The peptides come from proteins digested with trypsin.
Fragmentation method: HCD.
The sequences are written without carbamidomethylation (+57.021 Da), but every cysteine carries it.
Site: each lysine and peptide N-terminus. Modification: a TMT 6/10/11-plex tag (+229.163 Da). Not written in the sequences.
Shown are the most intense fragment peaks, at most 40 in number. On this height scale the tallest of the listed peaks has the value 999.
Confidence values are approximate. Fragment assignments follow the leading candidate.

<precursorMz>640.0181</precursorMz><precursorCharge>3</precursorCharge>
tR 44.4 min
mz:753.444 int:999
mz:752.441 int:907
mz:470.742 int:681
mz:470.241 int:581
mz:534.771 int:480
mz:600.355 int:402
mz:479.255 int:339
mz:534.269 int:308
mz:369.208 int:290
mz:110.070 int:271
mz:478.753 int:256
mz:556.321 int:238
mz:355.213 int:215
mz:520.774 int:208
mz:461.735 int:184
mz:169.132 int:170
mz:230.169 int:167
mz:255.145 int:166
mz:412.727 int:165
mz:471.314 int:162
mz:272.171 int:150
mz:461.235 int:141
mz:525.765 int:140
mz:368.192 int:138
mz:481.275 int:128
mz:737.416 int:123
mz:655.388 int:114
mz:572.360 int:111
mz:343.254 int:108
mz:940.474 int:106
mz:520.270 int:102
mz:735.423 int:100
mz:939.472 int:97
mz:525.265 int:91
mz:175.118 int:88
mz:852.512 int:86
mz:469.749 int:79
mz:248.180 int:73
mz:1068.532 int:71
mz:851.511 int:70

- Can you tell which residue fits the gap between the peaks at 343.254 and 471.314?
  The peaks are 128.060 apart, matching glutamine (Q) with residue mass 128.059.

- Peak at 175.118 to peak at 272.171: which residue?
  The residue mass of proline (P) is 97.053, which matches the gap of 97.053.

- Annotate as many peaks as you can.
  175.118 (y1 +R), 272.171 (y2 +P), 556.321 (y5 +GNI), 655.388 (y6 +V), 752.441 (y7 +P), 851.511 (y8 +V), 343.254 (b1 +I), 471.314 (b2 +Q), 600.355 (b3 +E), 737.416 (b4 +H), 369.208 (b4^2), 412.727 (b5^2 +S), 939.472 (b6 +D), 470.241 (b6^2), 534.269 (b7^2 +Q), 255.145 (y2-17), 735.423 (y7-17), 461.235 (b6-18^2), 525.265 (b7-18^2), 572.360 (a3), 368.192 (int(PVGN)), 481.275 (int(PVGNI)), 110.070 (imm(H)), 230.169 (whole tag), 470.742 (b6^2 13C), 940.474 (b6 13C)

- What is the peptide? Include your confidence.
  IQEHSDQVPVGNIPR
Certainty: secure
Other candidates: none found

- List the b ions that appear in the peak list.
  b1, b2, b3, b4, b5, b6 and b7.

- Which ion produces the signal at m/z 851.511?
  The peak at m/z 851.511 is y8: the last 8 residues (VPVGNIPR), charge 1+.

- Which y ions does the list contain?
  y1, y2, y5, y6, y7 and y8.